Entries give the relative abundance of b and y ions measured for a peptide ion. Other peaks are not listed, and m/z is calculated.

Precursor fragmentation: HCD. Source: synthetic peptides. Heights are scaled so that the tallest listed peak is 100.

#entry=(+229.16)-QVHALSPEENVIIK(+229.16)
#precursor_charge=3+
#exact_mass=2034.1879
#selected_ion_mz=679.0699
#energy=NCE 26
297.68 (12) <b3++>
333.20 (19) <b4++>
358.23 (2) <b1>
376.28 (35) <y1>
389.74 (11) <b5++>
433.26 (29) <b6++>
457.30 (5) <b2>
481.78 (3) <b7++>
489.36 (75) <y2>
546.31 (19) <b8++>
585.85 (22) <y8++>
594.36 (10) <b3>
602.44 (100) <y3>
610.83 (32) <b9++>
629.37 (4) <y9++>
665.39 (10) <b4>
667.85 (96) <b10++>
701.51 (16) <y4>
717.38 (88) <b11++>
721.43 (1) <y11++>
773.92 (20) <b12++>
778.48 (25) <b5>
815.56 (18) <y5>
830.47 (4) <b13++>
865.51 (40) <b6>
944.60 (9) <y6>
1073.64 (3) <y7>
1091.60 (2) <b8>
1170.69 (12) <y8>
1220.65 (3) <b9>
1257.73 (5) <y9>
1334.69 (2) <b10>
1370.81 (1) <y10>

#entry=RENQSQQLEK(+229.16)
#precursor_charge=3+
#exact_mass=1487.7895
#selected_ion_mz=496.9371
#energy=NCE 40
264.63 (6) <b4++>
286.15 (13) <b2>
376.28 (91) <y1>
400.19 (34) <b3>
436.20 (6) <b7++>
505.32 (100) <y2>
528.25 (45) <b4>
615.28 (32) <b5>
618.40 (46) <y3>
743.34 (31) <b6>
746.46 (14) <y4>
871.40 (21) <b7>

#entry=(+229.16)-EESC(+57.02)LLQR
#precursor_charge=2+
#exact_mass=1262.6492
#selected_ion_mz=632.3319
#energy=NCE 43
175.12 (100) <y1>
303.18 (15) <y2>
359.21 (29) <b1>
416.26 (10) <y3>
488.26 (27) <b2>
529.35 (7) <y4>
575.29 (26) <b3>
689.38 (4) <y5>
735.32 (74) <b4>
776.41 (18) <y6>
848.40 (34) <b5>
905.45 (13) <y7>
961.49 (9) <b6>

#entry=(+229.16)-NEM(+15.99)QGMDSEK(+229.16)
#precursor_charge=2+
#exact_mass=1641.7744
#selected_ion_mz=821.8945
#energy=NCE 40
344.21 (68) <b1>
376.28 (70) <y1>
473.26 (79) <b2>
505.32 (21) <y2>
592.35 (100) <y3>
620.29 (5) <b3>
707.38 (23) <y4>
805.37 (2) <b5>
838.42 (9) <y5>
895.44 (25) <y6>
1023.50 (7) <y7>
1051.44 (3) <b7>

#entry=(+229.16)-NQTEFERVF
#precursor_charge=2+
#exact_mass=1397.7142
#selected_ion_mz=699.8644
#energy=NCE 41
166.09 (11) <y1>
265.15 (7) <y2>
344.21 (38) <b1>
421.26 (31) <y3>
472.27 (38) <b2>
550.30 (12) <y4>
567.79 (19) <b7++>
573.32 (36) <b3>
617.32 (2) <b8++>
697.37 (23) <y5>
702.36 (100) <b4>
826.41 (7) <y6>
849.43 (34) <b5>
927.46 (10) <y7>
978.47 (33) <b6>
1055.52 (7) <y8>

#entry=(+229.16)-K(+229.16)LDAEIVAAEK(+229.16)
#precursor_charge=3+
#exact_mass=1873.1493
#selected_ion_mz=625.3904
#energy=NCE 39
294.22 (4) <b1++>
350.76 (2) <b2++>
376.28 (17) <y1>
408.27 (54) <b3++>
443.79 (10) <b4++>
505.32 (17) <y2>
508.31 (100) <b5++>
564.86 (46) <b6++>
576.36 (25) <y3>
587.43 (3) <b1>
614.39 (23) <b7++>
647.39 (38) <y4>
649.91 (12) <b8++>
685.43 (3) <b9++>
746.46 (16) <y5>
749.95 (1) <b10++>
815.54 (4) <b3>
886.58 (2) <b4>
988.59 (2) <y7>
1015.62 (9) <b5>
1059.62 (3) <y8>
1128.70 (3) <b6>

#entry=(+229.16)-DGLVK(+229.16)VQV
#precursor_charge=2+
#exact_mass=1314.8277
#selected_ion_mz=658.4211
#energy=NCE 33
246.14 (4) <y2>
345.20 (42) <b1>
402.22 (8) <b2>
486.32 (45) <b5++>
515.30 (19) <b3>
535.85 (73) <b6++>
599.88 (100) <b7++>
614.37 (17) <b4>
702.47 (15) <y4>
801.54 (8) <y5>
971.63 (16) <b5>
1070.70 (2) <b6>

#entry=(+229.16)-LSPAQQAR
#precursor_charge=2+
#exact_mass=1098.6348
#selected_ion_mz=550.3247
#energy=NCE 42
175.12 (100) <y1>
246.16 (11) <y2>
343.25 (75) <b1>
374.21 (11) <y3>
430.29 (85) <b2>
573.31 (8) <y5>
598.38 (85) <b4>
670.36 (58) <y6>
726.43 (52) <b5>
757.40 (84) <y7>
854.49 (24) <b6>

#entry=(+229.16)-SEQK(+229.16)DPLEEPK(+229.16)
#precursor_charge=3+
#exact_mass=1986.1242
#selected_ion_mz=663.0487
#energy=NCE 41
237.17 (1) <y2++>
317.20 (13) <b1>
376.28 (15) <y1>
446.24 (15) <b2>
466.28 (5) <b4++>
473.33 (85) <y2>
523.80 (100) <b5++>
572.32 (4) <b6++>
574.30 (9) <b3>
602.37 (12) <y3>
628.87 (7) <b7++>
693.39 (11) <b8++>
707.42 (1) <y8++>
731.41 (12) <y4>
757.91 (6) <b9++>
844.50 (4) <y5>
931.56 (2) <b4>
941.55 (36) <y6>
1046.59 (12) <b5>
1056.58 (2) <y7>
1256.73 (1) <b7>
1385.77 (2) <b8>
1514.81 (2) <b9>

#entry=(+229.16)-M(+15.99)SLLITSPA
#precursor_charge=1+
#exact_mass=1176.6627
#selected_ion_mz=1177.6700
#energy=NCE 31
187.11 (6) <y2>
274.14 (2) <y3>
377.21 (15) <b1>
464.24 (17) <b2>
577.32 (53) <b3>
690.41 (100) <b4>
803.49 (74) <b5>
904.54 (45) <b6>
991.57 (28) <b7>
1088.62 (3) <b8>

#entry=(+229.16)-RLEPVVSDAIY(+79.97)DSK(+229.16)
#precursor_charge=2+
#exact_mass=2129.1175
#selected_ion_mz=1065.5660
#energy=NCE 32
376.28 (17) <y1>
386.27 (19) <b1>
463.31 (100) <y2>
499.36 (7) <b2>
578.33 (8) <y3>
628.40 (49) <b3>
824.52 (8) <b5>
834.42 (3) <b12++>
923.59 (11) <b6>
934.45 (4) <y5>
1005.49 (57) <y6>
1010.62 (5) <b7>
1120.51 (6) <y7>
1125.65 (62) <b8>
1196.68 (3) <b9>
1207.54 (8) <y8>
1306.61 (5) <y9>
1309.77 (4) <b10>
1502.73 (19) <y11>
1552.80 (2) <b11>
1667.82 (22) <b12>
1744.86 (4) <y13>

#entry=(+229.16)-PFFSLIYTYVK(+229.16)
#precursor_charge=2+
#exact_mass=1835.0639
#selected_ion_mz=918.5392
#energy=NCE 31
376.28 (93) <y1>
474.29 (55) <b2>
475.34 (38) <y2>
638.41 (36) <y3>
708.39 (46) <b4>
739.46 (47) <y4>
755.43 (37) <y10++>
821.48 (84) <b5>
902.52 (100) <y5>
934.56 (65) <b6>
1015.60 (39) <y6>
1097.62 (35) <b7>
1198.67 (50) <b8>
1215.72 (47) <y8>
1460.80 (44) <b10>

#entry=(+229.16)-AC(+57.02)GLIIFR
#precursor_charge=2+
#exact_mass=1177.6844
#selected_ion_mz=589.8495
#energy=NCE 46
175.12 (62) <y1>
301.21 (17) <b1>
322.19 (12) <y2>
435.27 (8) <y3>
461.24 (14) <b2>
518.26 (68) <b3>
548.36 (6) <y4>
631.34 (100) <b4>
661.44 (3) <y5>
718.46 (5) <y6>
744.43 (27) <b5>
857.51 (2) <b6>
878.49 (5) <y7>